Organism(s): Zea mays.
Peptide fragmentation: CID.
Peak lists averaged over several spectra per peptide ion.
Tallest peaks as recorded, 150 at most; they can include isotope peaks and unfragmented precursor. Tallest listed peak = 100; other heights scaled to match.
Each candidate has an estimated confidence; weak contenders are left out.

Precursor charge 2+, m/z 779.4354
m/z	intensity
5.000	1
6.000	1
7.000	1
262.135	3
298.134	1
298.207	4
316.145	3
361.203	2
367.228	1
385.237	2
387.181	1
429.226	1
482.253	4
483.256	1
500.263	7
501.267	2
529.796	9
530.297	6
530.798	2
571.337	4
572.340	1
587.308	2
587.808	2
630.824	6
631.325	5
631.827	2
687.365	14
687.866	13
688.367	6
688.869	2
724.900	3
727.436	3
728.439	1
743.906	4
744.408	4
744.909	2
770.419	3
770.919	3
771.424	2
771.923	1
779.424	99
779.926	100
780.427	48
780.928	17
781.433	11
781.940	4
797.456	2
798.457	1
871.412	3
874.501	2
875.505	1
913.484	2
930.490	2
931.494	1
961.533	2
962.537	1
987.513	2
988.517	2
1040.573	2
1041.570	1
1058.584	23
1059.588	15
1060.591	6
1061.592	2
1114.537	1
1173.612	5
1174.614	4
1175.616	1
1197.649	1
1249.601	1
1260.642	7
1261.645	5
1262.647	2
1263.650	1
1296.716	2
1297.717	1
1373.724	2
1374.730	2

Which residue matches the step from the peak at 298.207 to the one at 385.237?
The two peaks differ by 87.030; this matches serine (S), residue mass 87.032.

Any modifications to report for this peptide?
No modifications to list.

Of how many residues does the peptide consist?
Its length is 14 residues.

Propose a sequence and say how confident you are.
ALLSDPSFRPLVDK (near certain, 99%)

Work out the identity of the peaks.
  779.926 precursor²⁺ M+1
  779.424 precursor²⁺
  780.427 precursor²⁺ M+2
  1058.584 y9
  780.928 precursor²⁺ M+3
  1059.588 y9 M+1
  687.365 y12²⁺
  687.866 y12²⁺ M+1
  529.796 y9²⁺
  500.263 b5
  1260.642 y11
  530.297 y9²⁺ M+1
  630.824 y11²⁺
  1060.591 y9 M+2
  688.367 y12²⁺ M+2
  1261.645 y11 M+1
  631.325 y11²⁺ M+1
  1173.612 y10
  298.207 b3
  571.337 y5
  482.253 b5-H2O
  744.408 y13²⁺ M+1
  1174.614 y10 M+1
  743.906 y13²⁺
  770.919 precursor-H2O²⁺ M+1
  770.419 precursor-H2O²⁺
  316.145 internal LSD
  262.135 y2
  727.436 y6
  587.308 y10²⁺
  987.513 b9
  961.533 y8
  385.237 b4
  501.267 b5 M+1
  1262.647 y11 M+2
  530.798 y9²⁺ M+2
  631.827 y11²⁺ M+2
  587.808 y10²⁺ M+1
  988.517 b9 M+1
  688.869 y12²⁺ M+3
  1373.724 y12
  771.424 precursor-H2O²⁺ M+2
  744.909 y13²⁺ M+2
  1061.592 y9 M+3
  361.203 y3
  1374.730 y12 M+1
  874.501 y7
  1040.573 y9-H2O
  1296.716 b12
  572.340 y5 M+1
  1041.570 y9-H2O M+1
  298.134 internal LSD-H2O
  962.537 y8 M+1
  1175.616 y10 M+2
  483.256 b5-H2O M+1
  728.439 y6 M+1
  367.228 b4-H2O
  1297.717 b12 M+1
  875.505 y7 M+1
  429.226 internal LLSD
  771.923 precursor-H2O²⁺ M+3
  1197.649 b11
  1263.650 y11 M+3

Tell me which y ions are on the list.
y2, y3, y5, y6, y7, y8, y9, y10, y11, y12 and y13.